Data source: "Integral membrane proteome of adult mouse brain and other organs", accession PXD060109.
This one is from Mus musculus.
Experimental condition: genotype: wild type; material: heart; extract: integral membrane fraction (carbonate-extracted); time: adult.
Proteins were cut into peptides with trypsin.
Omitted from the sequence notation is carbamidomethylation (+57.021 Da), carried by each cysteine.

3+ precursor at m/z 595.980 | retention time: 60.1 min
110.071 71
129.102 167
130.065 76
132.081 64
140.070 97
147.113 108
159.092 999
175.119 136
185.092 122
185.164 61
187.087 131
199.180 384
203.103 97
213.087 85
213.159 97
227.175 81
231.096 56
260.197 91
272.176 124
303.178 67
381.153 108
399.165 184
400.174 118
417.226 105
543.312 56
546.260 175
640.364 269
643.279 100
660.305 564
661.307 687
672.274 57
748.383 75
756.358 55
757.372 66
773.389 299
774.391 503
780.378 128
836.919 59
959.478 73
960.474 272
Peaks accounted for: 147.113 y(1) +K | 260.197 y(2) +I | 543.312 y(5) +PGE | 640.364 y(6) +P | 780.378 y(13)^2 | 836.919 y(14)^2 +I | 227.175 b(2) +II | 129.102 y(1)-18 | 748.383 y(13)-64^2 | 199.180 a(2)
Rank 1: IIEQCLNKM[Oxidation]PPGEIK
Match probability: 0.90
Modified residues: oxidation on M9 | Elemental formula: C77H132N20O24S2 | Matched intensity: 20% | Bonds covered: 6 of 14 | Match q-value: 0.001 | Organism: Mus musculus | Residues whose order the peaks leave open: E3-M9, P11-E13